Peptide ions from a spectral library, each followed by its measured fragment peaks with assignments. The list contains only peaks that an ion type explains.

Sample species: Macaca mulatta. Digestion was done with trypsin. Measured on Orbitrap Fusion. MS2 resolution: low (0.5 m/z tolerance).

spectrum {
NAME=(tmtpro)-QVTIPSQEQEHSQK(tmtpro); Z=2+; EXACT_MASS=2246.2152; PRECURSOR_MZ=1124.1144
# Ion m/z	I(rel)	Annotation
434.3	45	y1-NH3
504.3	45	a2
532.3	81	b2
615.4	83	b3-H2O
633.3	267	b3
718.5	63	a4
728.5	216	b4-H2O
746.5	398	b4
747.5	41	b4 iso1
803.4	45	y4
1043.5	79	y6-NH3
1058.5	40	b7
1189.6	99	y7
1444.7	61	b10
1483.7	49	y10-H2O
1501.7	1000	y10
1502.7	367	y10 iso1
1581.7	105	b11
1614.7	112	y11
1715.9	150	y12
1814.9	207	y13
1816.0	39	y13 iso1
}
Conf.: confident, 99%

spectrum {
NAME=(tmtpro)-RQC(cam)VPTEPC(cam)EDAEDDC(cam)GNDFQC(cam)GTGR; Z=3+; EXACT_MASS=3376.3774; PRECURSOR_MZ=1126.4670
# Ion m/z	I(rel)	Annotation
588.3	338	b7^2
678.4	122	y6
781.4	116	b10^2
820.5	295	a4
825.4	704	y7
826.3	225	y7 iso1
838.9	1000	b11^2
848.5	650	b4
849.4	241	b4 iso1
874.6	172	b12^2
938.9	228	b13^2
940.5	190	y8
964.4	141	y17-H2O^2
996.5	442	b14^2
1054.0	886	b15^2
1054.6	568	y9
1101.9	295	y19^2
1111.4	264	y10
1175.7	787	b7
1176.7	385	b7 iso1
1254.5	172	y11-NH3
1256.6	112	y22-H2O^2
1265.6	347	y22^2
1271.6	777	y11
1272.5	414	y11 iso1
1277.0	395	b19^2
1386.6	758	y12
1387.5	416	y12 iso1
1414.6	125	b21^2
1501.6	330	y13
1502.6	168	y13 iso1
1630.6	138	y14
1701.7	636	y15
1702.6	349	y15 iso1
1816.6	155	y16
}
Conf.: confident, 99%